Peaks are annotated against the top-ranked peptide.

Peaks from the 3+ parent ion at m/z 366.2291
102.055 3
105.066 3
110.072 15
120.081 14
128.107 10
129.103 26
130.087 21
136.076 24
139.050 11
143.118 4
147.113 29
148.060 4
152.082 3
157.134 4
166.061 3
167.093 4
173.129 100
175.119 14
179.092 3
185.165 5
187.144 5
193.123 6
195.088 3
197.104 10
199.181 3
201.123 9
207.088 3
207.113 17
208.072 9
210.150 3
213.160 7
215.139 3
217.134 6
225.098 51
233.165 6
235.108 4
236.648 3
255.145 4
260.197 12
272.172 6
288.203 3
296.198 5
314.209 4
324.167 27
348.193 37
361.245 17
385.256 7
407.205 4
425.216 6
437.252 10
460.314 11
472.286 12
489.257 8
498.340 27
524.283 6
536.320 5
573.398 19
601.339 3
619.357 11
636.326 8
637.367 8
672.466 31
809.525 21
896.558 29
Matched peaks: 147.113 = y1 +K, 260.197 = y2 +L, 361.245 = y3 +T, 460.314 = y4 +V, 573.398 = y5 +I, 672.466 = y6 +V, 809.525 = y7 +H, 896.558 = y8 +S, 201.123 = b2 +SI, 425.216 = b4 +SH, 524.283 = b5 +V, 637.367 = b6 +I, 129.103 = y1-18, 130.087 = y1-17, 407.205 = b4-18, 619.357 = b6-18, 173.129 = a2, 185.165 = VI-28 internal, 187.144 = TL-28 internal, 197.104 = SH-28 internal, 207.088 = SH-18 internal, 213.160 = VI internal, 215.139 = TL internal, 225.098 = SH internal, 296.198 = IVT-18 internal, 314.209 = IVT internal, 324.167 = SHV internal, 437.252 = ISHV internal, 110.072 = imm H
First choice: SISHVIVTLK
Chance of being right: 99%
Mods: none; Calculated mass: 1095.6652 Da; Precursor mass error: +0.3 ppm; Share of listed intensity explained: 64%; Bonds covered: 8 of 9; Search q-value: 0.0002; Protein match: RuvB-like helicase (Tb04.2L9.390, Q581V4); Location: 156-165

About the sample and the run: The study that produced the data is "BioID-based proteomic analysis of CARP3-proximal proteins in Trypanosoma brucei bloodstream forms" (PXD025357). Taxon: Trypanosoma brucei. Experimental condition: material: cells; time: bloodstream form. Cleavage enzyme: trypsin. Run on Q Exactive. Peaks come from MaxQuant's processed lists, in which most multiply charged fragments are given as 1+.